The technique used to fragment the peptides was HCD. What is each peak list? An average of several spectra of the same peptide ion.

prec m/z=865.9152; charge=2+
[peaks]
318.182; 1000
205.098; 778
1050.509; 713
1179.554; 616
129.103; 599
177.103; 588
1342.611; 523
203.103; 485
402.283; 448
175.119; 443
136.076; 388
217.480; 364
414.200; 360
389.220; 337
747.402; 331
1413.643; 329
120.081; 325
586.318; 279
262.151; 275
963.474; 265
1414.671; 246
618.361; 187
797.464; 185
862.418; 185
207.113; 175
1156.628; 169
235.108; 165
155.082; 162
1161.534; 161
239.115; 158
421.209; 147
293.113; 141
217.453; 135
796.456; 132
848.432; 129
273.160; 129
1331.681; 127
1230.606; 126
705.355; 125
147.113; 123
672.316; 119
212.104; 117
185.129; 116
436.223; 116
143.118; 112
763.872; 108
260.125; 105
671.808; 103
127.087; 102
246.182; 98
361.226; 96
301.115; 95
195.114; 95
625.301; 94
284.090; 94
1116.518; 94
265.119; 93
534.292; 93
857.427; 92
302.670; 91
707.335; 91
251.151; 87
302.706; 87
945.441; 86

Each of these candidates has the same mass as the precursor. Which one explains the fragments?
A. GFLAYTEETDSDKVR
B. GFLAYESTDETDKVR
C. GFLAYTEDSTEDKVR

B
Matched fragment ions of the b and y series: 11 for A, 15 for B and 12 for C.

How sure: 99%
Peak identities:
- imm(F), 120.08
- imm(Y), 136.08
- y1, 175.12
- a2, 177.10
- int LA, 185.13
- b2, 205.10
- int AY-CO, 207.11
- int AY, 235.11
- int YE-CO, 265.12
- int YE, 293.11
- b3, 318.18
- a4, 361.23
- b4, 389.22
- y3, 402.28
- y5, 618.36
- y11++, 671.81
- y11++ isotope, 672.32
- y12++, 707.34
- y6, 747.40
- y13++, 763.87
- y8, 963.47
- y9, 1050.51
- y10-H2O, 1161.53
- y10, 1179.55
- y11, 1342.61
- y12, 1413.64